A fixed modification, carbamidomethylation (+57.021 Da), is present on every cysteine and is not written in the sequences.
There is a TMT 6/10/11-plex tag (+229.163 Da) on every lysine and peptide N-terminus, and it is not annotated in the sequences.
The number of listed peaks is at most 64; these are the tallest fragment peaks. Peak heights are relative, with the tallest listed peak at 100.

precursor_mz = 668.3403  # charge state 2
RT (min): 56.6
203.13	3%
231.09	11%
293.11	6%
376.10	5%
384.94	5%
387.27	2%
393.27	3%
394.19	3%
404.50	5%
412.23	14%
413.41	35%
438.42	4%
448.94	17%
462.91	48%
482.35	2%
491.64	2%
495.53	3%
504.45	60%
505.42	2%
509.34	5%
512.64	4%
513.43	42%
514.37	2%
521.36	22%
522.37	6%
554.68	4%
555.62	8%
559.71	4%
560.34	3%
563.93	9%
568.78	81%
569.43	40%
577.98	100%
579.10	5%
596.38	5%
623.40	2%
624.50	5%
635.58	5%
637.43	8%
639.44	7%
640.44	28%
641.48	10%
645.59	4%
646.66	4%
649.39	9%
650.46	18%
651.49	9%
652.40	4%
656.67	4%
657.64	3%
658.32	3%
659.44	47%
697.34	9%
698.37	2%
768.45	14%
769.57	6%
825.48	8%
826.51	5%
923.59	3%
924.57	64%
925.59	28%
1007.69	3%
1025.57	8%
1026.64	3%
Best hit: AHASTAGVTEY
Conf.: confident
PTMs: only the fixed ones; Matched intensity: 52%; Bond coverage: 9 of 10; From protein: Phosphoglycerate kinase (pgk, Q31P73); Neutral mass: 1334.666 Da; Specificity: one end was not made by the enzyme; Stretches of unproven order: A1-H2
Explained peaks:
203.13	3% ?
231.09	11% ?
293.11	6% y2-H2O
376.10	5% ?
384.94	5% ?
387.27	2% ?
393.27	3% ?
394.19	3% ?
404.50	5% ?
412.23	14% y3
413.41	35% b7(2+)
438.42	4% b2
448.94	17% ?
462.91	48% b8(2+)
482.35	2% ?
491.64	2% ?
495.53	3% ?
504.45	60% ?
505.42	2% ?
509.34	5% b3
512.64	4% ?
513.43	42% b9(2+)
514.37	2% ?
521.36	22% ?
522.37	6% ?
554.68	4% ?
555.62	8% ?
559.71	4% ?
560.34	3% ?
563.93	9% ?
568.78	81% ?
569.43	40% ?
577.98	100% b10(2+)
579.10	5% ?
596.38	5% b4
623.40	2% ?
624.50	5% ?
635.58	5% ?
637.43	8% ?
639.44	7% y6
640.44	28% ?
641.48	10% ?
645.59	4% ?
646.66	4% ?
649.39	9% ?
650.46	18% ?
651.49	9% ?
652.40	4% ?
656.67	4% ?
657.64	3% ?
658.32	3% ?
659.44	47% precursor-H2O(2+)
697.34	9% b5
698.37	2% b5 M+1
768.45	14% b6
769.57	6% b6 M+1
825.48	8% b7
826.51	5% b7 M+1
923.59	3% ?
924.57	64% b8
925.59	28% b8 M+1
1007.69	3% ?
1025.57	8% b9
1026.64	3% b9 M+1

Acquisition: Sample species: Synechococcus elongatus PCC 7942 = FACHB-805. Conditions of this sample: strain: PCC 7942; time: dawn; extract: soluble supernatant fraction. The proteins underwent trypsin digestion. Acquisition: CID on Orbitrap Fusion Lumos. Expect fragment mass errors of up to 0.5 m/z.